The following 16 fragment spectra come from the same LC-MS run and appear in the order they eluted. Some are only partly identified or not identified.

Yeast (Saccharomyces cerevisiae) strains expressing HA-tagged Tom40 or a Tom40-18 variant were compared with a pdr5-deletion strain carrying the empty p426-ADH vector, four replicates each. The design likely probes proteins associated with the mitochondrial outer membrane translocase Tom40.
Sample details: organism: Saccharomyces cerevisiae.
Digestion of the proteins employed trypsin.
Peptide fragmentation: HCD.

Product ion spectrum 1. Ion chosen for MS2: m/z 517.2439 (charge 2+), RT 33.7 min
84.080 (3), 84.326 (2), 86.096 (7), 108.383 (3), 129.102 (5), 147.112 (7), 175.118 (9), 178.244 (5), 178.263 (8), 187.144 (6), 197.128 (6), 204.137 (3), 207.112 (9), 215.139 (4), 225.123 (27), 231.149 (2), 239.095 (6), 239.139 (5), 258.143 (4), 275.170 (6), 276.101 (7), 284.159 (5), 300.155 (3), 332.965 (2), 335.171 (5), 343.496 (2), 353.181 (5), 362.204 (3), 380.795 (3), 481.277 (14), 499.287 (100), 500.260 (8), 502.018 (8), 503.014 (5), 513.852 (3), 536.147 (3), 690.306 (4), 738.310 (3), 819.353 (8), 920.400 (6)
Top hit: ITEEQDNGK, 0.90
What each peak is: [(819.353, "y7"), (147.112, "y1"), (86.096, "imm(L/I)"), (197.128, "b2-H2O"), (920.400, "y8"), (187.144, "a2"), (129.102, "y1-H2O"), (215.139, "b2"), (690.306, "y6"), (204.137, "y2"), (84.080, "imm(K-NH3)")]

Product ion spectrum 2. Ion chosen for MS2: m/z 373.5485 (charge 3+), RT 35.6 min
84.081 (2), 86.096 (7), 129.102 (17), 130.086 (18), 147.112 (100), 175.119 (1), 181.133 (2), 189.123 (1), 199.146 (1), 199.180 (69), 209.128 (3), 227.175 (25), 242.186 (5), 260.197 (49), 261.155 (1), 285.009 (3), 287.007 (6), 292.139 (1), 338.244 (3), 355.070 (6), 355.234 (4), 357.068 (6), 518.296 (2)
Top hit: no confident match

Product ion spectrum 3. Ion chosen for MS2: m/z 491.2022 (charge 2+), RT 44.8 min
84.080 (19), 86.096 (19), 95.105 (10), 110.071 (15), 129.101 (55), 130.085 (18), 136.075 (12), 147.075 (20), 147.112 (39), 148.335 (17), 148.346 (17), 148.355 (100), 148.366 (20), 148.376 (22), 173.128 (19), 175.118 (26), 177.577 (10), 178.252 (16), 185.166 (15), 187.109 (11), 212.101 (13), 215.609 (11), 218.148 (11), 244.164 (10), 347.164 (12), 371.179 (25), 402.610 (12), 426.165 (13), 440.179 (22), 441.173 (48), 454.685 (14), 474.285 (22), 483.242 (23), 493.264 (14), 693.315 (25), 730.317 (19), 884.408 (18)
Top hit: unassigned

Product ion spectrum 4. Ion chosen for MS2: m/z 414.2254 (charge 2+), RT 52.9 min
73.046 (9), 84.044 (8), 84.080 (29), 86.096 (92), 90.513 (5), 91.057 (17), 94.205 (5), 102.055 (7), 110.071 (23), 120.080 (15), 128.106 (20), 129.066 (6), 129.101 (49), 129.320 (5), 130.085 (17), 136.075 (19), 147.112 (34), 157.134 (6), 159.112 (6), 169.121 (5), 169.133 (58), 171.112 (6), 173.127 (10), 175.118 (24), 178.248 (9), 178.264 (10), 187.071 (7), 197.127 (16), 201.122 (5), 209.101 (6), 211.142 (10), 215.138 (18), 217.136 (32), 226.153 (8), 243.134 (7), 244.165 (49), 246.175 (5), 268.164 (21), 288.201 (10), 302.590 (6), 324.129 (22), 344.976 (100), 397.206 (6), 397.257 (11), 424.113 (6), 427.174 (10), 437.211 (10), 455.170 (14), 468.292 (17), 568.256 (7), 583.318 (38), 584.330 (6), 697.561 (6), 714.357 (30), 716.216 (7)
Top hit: LMDAHLK, 0.95
What each peak is: [(86.096, "imm(L/I)"), (129.101, "y1-H2O"), (583.318, "y5"), (147.112, "y1"), (217.136, "a2"), (714.357, "y6"), (84.080, "imm(K-NH3)"), (110.071, "imm(H)"), (324.129, "internal DAH"), (468.292, "y4"), (130.085, "y1-NH3"), (455.170, "internal MDAH"), (397.257, "y3"), (437.211, "internal DAHL"), (568.256, "b5")]

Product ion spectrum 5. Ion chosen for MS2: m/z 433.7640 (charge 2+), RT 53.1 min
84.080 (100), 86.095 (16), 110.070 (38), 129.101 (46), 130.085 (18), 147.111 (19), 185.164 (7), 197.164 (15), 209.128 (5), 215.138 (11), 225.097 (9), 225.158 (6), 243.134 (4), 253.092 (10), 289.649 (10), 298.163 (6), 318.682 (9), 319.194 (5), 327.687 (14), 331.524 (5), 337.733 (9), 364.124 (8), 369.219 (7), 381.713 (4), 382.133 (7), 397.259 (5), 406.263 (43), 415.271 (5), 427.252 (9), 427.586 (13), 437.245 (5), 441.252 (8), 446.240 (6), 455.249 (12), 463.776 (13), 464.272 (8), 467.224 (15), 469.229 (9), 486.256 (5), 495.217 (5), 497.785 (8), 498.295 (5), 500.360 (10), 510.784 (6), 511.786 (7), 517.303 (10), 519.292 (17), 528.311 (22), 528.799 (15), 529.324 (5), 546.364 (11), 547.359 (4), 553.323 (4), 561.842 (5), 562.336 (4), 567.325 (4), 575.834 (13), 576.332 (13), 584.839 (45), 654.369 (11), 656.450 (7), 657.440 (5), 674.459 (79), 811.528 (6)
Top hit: no peptide assigned

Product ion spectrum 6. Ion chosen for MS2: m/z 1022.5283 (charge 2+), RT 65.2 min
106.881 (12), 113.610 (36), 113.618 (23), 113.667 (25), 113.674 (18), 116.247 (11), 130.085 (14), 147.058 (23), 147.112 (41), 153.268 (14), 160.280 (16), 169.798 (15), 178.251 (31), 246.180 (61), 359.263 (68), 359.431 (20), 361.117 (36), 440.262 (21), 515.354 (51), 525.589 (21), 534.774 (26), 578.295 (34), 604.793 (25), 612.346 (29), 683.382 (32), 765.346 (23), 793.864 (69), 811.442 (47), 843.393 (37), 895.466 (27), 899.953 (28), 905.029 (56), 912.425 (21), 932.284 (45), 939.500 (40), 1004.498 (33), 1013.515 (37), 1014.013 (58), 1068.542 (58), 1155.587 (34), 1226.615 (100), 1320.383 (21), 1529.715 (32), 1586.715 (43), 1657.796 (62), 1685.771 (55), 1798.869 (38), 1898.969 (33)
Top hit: RPSVTAAQQESAC[+71.0371]EGVLVK, 0.90
What each peak is: [(1226.615, "b12"), (793.864, "b15++"), (359.263, "y3"), (1657.796, "a16"), (246.180, "y2"), (1068.542, "b10"), (1014.013, "p-NH3++"), (1685.771, "b16"), (515.354, "y5"), (811.442, "b8"), (1586.715, "b15"), (147.112, "y1"), (939.500, "b9"), (1798.869, "b17"), (843.393, "b16++"), (1013.515, "p-H2O++"), (361.117, "internal C[+71.0371]EG"), (1155.587, "b11"), (578.295, "b11++"), (1529.715, "b14"), (683.382, "b7"), (612.346, "b6"), (899.953, "b17++"), (534.774, "b10++"), (604.793, "b12-H2O++"), (765.346, "b14++"), (440.262, "b4"), (130.085, "y1-NH3")]

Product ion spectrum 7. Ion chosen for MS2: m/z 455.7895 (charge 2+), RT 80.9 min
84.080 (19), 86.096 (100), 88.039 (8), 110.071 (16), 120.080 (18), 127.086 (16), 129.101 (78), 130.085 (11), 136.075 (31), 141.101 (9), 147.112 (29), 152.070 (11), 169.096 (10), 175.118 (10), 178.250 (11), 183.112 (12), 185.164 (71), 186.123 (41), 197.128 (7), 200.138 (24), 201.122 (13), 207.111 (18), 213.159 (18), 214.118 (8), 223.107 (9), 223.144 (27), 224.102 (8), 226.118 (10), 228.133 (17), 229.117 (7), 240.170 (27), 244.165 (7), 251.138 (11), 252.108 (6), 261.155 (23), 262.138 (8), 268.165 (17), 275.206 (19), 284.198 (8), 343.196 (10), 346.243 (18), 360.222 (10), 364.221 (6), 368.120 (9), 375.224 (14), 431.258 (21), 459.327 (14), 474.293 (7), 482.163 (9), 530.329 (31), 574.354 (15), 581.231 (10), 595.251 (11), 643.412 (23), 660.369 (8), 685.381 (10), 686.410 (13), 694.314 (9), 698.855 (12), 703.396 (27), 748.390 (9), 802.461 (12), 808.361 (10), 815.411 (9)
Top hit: no confident match

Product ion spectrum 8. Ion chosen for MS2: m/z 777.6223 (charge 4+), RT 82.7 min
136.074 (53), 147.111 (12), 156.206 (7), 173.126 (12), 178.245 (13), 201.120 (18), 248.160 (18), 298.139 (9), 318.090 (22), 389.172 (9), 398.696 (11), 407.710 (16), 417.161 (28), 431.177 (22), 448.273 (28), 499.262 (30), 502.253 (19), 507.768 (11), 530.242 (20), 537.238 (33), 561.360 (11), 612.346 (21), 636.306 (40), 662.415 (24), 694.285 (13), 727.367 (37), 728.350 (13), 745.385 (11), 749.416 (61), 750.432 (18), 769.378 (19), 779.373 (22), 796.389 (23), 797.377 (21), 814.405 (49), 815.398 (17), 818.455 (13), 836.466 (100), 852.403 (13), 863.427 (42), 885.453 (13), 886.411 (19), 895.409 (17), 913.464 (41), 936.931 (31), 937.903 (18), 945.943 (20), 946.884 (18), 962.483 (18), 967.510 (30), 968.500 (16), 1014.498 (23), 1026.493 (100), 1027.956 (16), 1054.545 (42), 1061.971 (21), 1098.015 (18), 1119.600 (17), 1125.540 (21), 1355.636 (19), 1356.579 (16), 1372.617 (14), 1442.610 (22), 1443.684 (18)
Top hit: unidentified

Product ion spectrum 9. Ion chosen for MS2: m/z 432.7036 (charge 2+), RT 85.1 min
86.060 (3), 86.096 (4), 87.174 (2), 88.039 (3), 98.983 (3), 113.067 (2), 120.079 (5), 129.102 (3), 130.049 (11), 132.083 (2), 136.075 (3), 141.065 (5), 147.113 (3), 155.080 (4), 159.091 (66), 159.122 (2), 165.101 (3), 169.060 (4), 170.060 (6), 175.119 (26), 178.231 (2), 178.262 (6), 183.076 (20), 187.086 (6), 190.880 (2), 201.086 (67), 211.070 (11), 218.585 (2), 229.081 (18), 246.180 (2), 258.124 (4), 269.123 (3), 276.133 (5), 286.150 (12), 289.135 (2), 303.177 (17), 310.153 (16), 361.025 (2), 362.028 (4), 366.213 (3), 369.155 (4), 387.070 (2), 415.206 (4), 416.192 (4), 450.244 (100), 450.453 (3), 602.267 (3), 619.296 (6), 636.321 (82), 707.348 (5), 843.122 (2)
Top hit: none found

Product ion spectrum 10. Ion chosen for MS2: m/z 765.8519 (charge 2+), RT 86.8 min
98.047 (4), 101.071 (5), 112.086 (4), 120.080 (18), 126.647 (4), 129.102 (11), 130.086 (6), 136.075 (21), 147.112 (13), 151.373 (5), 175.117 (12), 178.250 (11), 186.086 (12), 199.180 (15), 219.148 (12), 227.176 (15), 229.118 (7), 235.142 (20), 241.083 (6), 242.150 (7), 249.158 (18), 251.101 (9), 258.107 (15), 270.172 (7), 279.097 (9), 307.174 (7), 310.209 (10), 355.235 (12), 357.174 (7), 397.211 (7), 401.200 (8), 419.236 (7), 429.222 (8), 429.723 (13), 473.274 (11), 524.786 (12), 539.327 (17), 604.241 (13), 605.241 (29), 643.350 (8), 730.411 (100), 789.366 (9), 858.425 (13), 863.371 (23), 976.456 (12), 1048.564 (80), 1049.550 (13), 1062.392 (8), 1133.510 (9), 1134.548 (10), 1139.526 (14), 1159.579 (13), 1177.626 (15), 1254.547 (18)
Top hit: LYDYLDDDETLR, 0.90
What each peak is: [(863.371, "y7"), (136.075, "imm(Y)"), (249.158, "a2"), (1254.547, "y10"), (1139.526, "y9"), (976.456, "y8"), (175.117, "y1"), (112.086, "imm(R-NH3)")]

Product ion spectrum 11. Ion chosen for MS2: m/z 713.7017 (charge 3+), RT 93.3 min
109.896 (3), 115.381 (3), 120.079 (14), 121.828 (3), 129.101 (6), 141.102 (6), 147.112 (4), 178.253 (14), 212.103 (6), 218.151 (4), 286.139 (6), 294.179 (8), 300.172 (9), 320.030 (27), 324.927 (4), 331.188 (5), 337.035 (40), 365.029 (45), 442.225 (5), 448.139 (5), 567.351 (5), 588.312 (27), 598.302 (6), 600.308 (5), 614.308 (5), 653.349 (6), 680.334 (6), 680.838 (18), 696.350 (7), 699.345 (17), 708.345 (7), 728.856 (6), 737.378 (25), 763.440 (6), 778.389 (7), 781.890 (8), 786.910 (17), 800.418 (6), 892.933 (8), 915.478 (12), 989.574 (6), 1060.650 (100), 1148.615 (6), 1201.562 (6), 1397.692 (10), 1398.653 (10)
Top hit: no peptide assigned

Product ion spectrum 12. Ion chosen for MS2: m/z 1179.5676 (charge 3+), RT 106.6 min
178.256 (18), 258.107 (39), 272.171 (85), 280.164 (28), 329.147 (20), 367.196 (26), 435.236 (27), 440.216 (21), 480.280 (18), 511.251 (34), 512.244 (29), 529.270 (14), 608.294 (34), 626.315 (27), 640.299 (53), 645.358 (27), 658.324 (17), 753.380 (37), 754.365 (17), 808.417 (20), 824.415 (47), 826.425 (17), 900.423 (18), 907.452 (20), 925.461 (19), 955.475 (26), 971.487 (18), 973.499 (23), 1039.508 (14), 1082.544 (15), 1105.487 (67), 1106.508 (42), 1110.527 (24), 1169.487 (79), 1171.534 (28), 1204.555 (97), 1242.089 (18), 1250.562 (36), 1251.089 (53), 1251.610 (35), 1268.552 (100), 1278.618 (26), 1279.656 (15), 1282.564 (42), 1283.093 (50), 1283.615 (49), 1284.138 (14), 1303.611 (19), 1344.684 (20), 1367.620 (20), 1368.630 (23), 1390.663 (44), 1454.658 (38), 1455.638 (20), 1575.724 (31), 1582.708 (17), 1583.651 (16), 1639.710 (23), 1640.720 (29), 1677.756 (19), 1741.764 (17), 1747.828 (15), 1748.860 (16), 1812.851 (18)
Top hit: unknown

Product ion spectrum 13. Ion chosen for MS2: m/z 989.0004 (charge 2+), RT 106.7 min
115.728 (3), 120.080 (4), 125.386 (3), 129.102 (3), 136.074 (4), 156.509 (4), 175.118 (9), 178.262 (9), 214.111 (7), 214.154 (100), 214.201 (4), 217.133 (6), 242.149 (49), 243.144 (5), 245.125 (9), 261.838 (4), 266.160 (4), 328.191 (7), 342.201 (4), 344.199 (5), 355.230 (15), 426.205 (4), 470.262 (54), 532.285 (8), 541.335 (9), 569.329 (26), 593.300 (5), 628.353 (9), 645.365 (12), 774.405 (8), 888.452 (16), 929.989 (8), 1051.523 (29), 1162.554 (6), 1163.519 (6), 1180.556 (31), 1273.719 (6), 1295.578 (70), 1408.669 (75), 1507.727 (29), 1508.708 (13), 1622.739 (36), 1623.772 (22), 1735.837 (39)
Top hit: unidentified

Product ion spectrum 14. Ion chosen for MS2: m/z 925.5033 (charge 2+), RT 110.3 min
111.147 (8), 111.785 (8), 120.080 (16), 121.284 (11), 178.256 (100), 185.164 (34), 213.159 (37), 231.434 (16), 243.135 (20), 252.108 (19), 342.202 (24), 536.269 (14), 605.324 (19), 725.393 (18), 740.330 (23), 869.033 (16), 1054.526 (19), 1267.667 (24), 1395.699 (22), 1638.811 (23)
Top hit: VIELQDLDSLMVALYK, 0.90
What each peak is: [(213.159, "b2"), (185.164, "a2"), (1267.667, "y11"), (342.202, "b3"), (1395.699, "y12")]

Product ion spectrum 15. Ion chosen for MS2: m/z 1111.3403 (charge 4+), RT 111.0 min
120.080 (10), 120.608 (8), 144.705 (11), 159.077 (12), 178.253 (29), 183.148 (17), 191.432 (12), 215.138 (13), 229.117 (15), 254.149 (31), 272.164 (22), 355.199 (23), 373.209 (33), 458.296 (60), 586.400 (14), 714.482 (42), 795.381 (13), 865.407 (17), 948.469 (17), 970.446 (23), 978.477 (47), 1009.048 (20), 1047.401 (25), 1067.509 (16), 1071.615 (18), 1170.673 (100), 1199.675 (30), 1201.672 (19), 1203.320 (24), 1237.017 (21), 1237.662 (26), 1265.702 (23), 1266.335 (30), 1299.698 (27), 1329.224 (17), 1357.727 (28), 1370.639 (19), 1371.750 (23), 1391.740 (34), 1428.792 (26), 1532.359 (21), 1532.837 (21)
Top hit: ASLTC[+71.0371]TSTTEAEIHAISESVPLLNNLSYLIQELDKKPITK, 0.90
What each peak is: [(1170.673, "y20++"), (458.296, "y4"), (714.482, "y6"), (373.209, "b4"), (254.149, "b3-H2O"), (355.199, "b4-H2O"), (1371.750, "y24++"), (1265.702, "y34+++"), (272.164, "b3"), (1532.359, "y27++"), (586.400, "y5"), (159.077, "b2")]

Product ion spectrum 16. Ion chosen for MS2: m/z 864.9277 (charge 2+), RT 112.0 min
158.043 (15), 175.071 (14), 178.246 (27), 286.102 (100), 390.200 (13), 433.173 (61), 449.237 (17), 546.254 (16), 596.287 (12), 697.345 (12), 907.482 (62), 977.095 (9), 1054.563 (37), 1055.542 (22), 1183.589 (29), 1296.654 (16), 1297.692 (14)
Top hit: not identified